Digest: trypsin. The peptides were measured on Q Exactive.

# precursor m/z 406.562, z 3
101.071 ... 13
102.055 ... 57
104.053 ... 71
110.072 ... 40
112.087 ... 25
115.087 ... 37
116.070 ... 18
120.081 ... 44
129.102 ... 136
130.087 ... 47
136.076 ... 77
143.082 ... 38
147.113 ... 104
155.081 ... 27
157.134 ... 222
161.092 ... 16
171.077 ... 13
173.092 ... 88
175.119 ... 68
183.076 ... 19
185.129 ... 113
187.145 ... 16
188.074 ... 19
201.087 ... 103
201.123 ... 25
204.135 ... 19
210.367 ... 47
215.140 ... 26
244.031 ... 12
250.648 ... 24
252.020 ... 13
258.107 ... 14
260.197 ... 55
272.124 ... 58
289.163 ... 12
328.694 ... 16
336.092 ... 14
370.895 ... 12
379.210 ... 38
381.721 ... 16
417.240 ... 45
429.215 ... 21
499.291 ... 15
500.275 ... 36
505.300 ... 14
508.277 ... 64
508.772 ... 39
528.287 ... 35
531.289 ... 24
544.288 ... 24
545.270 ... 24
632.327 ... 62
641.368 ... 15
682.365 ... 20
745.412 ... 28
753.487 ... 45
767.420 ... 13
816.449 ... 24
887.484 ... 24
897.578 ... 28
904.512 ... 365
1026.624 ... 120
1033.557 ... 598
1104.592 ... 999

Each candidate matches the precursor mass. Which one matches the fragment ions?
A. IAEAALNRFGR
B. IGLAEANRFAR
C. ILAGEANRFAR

A, IAEAALNRFGR. Compare the matched b and y ions: 8 for A, 2 for B and 2 for C.

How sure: 99%
Fragment annotation: E immonium at 102.055, R-NH3 immonium at 112.087, internal AA-CO at 115.087, F immonium at 120.081, internal AA at 143.082, a2 at 157.134, internal AE-CO at 173.092, y1 at 175.119, internal AE-H2O at 183.076, b2 at 185.129, internal AE at 201.087, internal AEA at 272.124, y3 at 379.210, y6^2 at 381.721, y7^2 at 417.240, y9-H2O^2 at 508.277, y9-NH3^2 at 508.772, y10-NH3^2 at 544.288, y5-NH3 at 632.327, y6-NH3 at 745.412, y7-NH3 at 816.449, y8-NH3 at 887.484, y8 at 904.512, y9 at 1033.557, y10 at 1104.592